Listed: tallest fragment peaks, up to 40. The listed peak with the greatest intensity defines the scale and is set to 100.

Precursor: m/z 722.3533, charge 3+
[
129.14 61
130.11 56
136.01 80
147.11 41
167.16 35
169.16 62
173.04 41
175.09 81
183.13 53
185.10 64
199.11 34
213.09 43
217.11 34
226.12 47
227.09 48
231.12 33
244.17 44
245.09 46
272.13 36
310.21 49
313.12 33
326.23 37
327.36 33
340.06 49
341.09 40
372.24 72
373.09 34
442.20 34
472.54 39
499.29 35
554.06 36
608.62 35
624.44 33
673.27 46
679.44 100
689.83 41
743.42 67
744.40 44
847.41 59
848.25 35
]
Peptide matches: unknown
Measured neutral mass: 2164.038 Da

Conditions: In terms of species, the sample is from Mus musculus. The mass spectrometer was Orbitrap Fusion Lumos. MS2 resolution: low (0.5 m/z tolerance).